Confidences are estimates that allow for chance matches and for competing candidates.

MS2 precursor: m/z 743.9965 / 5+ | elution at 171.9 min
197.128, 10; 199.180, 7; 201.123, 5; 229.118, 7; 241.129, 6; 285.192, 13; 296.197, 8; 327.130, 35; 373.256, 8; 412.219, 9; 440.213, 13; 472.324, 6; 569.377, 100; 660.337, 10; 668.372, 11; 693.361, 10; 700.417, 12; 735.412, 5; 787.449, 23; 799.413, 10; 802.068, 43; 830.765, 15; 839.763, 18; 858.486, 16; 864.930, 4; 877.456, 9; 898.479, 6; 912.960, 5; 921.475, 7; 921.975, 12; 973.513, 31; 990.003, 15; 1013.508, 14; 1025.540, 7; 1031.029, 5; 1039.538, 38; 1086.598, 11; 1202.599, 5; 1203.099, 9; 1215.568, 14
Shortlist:
1. TRPELAMVDSDKGITNLHVPNDIIIDASMPVVVR (almost certain)
Mods: none
Calculated mass: 3714.9437 Da
Error: +0.6 ppm
Explained intensity: 93%
Protein: Isocitrate dehydrogenase [NADP] (icd, Q8KFH5)
Residues: 326-359
Residues whose order the peaks leave open: T1-A6, S10-D11, K12-N16, P20-D22, V32-R34
Fragment assignments: 197.128 (internal VP); 201.123 (internal DI-CO); 229.118 (internal DI); 241.129 (b2-NH3); 285.192 (y5++); 296.197 (internal PVV); 327.130 (internal PND); 373.256 (y3); 440.213 (internal PNDI); 472.324 (y4); 569.377 (y5); 660.337 (b18+++); 668.372 (b6); 693.361 (b19+++); 700.417 (y6); 787.449 (y7); 799.413 (b7); 802.068 (b22+++); 839.763 (b23+++); 858.486 (y8); 864.930 (b16++); 877.456 (b24+++); 898.479 (b8); 912.960 (b17-NH3++); 921.475 (b17++); 921.975 (b17++ M+1); 973.513 (y9); 990.003 (b18++); 1013.508 (b9); 1031.029 (b19-NH3++); 1039.538 (b19++); 1086.598 (y10); 1202.599 (b22++); 1203.099 (b22++ M+1); 1215.568 (b11)

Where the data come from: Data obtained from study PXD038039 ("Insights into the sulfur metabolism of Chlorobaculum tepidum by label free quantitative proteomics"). Sample organism: Chlorobaculum tepidum TLS. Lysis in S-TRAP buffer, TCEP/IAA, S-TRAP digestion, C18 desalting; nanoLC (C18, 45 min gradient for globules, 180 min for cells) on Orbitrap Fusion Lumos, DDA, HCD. Experimental condition: material: whole cell lysate; time: 40 hours post incubation. The digestion used trypsin. The spectra were recorded with HCD fragmentation.